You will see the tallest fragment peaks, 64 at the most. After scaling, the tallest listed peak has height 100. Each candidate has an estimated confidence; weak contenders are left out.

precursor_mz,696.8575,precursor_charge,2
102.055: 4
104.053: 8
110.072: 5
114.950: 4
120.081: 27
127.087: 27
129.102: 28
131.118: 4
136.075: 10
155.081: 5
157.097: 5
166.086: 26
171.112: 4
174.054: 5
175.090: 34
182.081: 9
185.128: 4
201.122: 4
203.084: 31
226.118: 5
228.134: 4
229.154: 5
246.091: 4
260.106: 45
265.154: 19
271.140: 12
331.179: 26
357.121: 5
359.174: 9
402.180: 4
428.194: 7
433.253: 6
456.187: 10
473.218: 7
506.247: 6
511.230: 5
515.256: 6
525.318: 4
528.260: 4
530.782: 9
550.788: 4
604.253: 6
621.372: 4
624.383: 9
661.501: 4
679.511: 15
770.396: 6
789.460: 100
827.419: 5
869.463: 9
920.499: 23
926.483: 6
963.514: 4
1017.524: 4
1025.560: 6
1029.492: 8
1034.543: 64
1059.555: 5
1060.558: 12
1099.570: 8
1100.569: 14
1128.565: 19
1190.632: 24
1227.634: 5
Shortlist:
#1 AMGVNMPARTVVF (0.99)
PTMs: none
Molecular formula: C61H101N17O16S2
Bonds covered: 9 of 12
Protein: Superkiller complex protein 2 (SKIC2, Q15477)
Residues: 666-678
Organism: Homo sapiens
Order not shown by the fragments: A1-M2, P7-A8, R9-T10
Peak assignments:
166.086: y1
265.154: y2
621.372: y5
789.460: y7
920.499: y8
1034.543: y9
1190.632: y11
203.084: b2
260.106: b3
359.174: b4
473.218: b5
604.253: b6
1029.492: b10
515.256: b10^2+
1128.565: b11
1227.634: b12
1017.524: y9-NH3
456.187: b5-NH3
506.247: b10-H2O^2+
175.090: a2
331.179: a4
1100.569: a11
129.102: GV-CO internal
157.097: GV internal
201.122: TV internal
246.091: NM internal
271.140: GVN internal
402.180: MGVN internal
624.383: PARTVV internal
104.053: immonium M
120.081: immonium F

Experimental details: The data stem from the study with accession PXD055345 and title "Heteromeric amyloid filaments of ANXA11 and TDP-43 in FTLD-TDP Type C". Source species: Homo sapiens. Sample details: material: prefrontal cortex, sarkosyl-insoluble filament extract; clinical group: FTLD-TDP type C; extract: sarkosyl-insoluble, chymotrypsin digest; fraction: 2. The protein sample was treated with chymotrypsin for digestion. Acquisition details: instrument Q Exactive Plus, fragmentation HCD.